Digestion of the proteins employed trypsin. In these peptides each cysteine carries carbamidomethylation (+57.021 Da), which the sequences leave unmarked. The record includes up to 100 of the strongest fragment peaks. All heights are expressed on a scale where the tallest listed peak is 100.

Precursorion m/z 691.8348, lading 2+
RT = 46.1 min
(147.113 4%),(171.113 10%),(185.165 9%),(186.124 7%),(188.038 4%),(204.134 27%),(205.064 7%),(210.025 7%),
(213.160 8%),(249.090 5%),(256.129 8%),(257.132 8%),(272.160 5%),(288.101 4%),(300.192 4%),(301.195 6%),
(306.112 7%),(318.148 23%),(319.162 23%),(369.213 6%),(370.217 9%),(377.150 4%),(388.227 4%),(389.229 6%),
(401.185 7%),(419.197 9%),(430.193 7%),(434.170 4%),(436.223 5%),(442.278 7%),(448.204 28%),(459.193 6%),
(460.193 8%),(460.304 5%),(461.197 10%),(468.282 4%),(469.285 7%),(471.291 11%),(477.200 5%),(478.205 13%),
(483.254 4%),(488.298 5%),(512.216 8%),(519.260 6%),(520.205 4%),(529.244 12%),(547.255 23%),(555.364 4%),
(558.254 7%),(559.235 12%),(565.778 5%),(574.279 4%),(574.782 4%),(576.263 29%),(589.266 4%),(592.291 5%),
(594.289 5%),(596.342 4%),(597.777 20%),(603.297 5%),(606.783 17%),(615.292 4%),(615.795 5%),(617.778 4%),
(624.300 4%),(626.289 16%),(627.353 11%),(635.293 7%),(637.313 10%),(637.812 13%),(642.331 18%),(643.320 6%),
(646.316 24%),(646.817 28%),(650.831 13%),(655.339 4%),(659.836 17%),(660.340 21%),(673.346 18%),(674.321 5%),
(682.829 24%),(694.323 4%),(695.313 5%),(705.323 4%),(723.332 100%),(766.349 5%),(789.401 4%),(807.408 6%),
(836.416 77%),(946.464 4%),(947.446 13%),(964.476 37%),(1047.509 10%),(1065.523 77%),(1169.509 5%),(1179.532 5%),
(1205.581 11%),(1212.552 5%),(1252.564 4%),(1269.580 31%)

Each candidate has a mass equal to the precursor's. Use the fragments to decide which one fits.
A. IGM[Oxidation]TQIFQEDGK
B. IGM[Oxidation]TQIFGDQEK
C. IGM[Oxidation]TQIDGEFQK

(A)

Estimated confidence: 0.99
Peaks accounted for:
y1: 147.113
y2: 204.134
y3: 319.162
y4: 448.204
y5: 576.263
y6: 723.332
y7: 836.416
y8: 964.476
y9: 1065.523
y10: 1212.552
y10 2+: 606.783
y11: 1269.580
y11 2+: 635.293
b2: 171.113
b3: 318.148
b4: 419.197
b5: 547.255
b6: 660.340
b7: 807.408
b10: 1179.532
y2-H2O: 186.124
y4-H2O: 430.193
y5-H2O: 558.254
y5-NH3: 559.235
y6-H2O: 705.323
y8-H2O: 946.464
y8-NH3: 947.446
y9-H2O: 1047.509
y10-CH4SO 2+: 574.782
y10-H2O 2+: 597.777
y11-CH4SO: 1205.581
y11-NH3: 1252.564
y11-CH4SO 2+: 603.297
y11-H2O 2+: 626.289
b4-H2O: 401.185
b5-CH4SO: 483.254
b5-H2O: 529.244
b6-CH4SO: 596.342
b6-H2O: 642.331
b7-H2O: 789.401
a5: 519.260
parent-CH4SO 2+: 659.836
parent-H2O 2+: 682.829
int GM[Oxidation]: 205.064
int M[Oxidation]T: 249.090
int GM[Oxidation]T-H2O: 288.101
int GM[Oxidation]T: 306.112
int M[Oxidation]TQ: 377.150
int GM[Oxidation]TQ: 434.170
int FQED: 520.205